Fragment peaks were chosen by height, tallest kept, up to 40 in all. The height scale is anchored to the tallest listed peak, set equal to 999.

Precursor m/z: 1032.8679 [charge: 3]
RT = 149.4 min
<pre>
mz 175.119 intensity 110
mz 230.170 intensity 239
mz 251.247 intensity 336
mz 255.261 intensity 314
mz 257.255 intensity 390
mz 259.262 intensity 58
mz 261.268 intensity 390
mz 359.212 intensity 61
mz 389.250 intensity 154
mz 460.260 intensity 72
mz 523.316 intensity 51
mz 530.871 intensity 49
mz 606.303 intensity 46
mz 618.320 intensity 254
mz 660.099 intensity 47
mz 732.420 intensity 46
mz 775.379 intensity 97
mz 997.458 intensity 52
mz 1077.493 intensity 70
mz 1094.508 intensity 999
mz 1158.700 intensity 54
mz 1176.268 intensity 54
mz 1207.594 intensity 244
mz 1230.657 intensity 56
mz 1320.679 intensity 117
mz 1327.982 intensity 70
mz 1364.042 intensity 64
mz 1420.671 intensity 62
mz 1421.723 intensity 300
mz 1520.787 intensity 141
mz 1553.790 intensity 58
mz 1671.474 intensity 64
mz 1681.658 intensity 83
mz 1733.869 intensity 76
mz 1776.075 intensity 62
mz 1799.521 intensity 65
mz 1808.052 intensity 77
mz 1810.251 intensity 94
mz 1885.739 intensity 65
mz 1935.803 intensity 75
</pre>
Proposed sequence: [TMT6plex]-ETWENK[TMT6plex]NSEVTLIPTYDNDTLR (confidence 0.99)
Mods: a TMT 6/10/11-plex tag on the N-terminus and a TMT 6/10/11-plex tag on K6 | Theoretical neutral mass: 3095.5817 Da | Explained intensity: 51% | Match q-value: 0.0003 | Residues the ladder does not order: W3-E4, N5-E9, T15-D17, N18-D19, T20-L21
Interpreted peaks:
m/z 175.119: y1
m/z 230.170: tag ion
m/z 359.212: b1
m/z 389.250: y3
m/z 460.260: b2
m/z 618.320: y5
m/z 775.379: b4
m/z 997.458: y8
m/z 1077.493: y9-NH3
m/z 1094.508: y9
m/z 1207.594: y10
m/z 1320.679: y11
m/z 1421.723: y12
m/z 1520.787: y13

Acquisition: The sample comes from Mytilus galloprovincialis. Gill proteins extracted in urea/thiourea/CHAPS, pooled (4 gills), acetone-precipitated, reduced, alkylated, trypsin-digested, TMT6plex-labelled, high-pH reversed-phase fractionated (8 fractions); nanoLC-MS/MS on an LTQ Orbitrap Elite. Sample conditions: run type: fraction series; material: gills; mixed conditions: control, solvent control (acetone) and TDCPP 10 µg/L at 7 and 28 days; extract: high pH reversed-phase peptide fraction; fraction: fraction 4. Digestion of the proteins employed trypsin. Instrument for these spectra: LTQ Orbitrap Elite.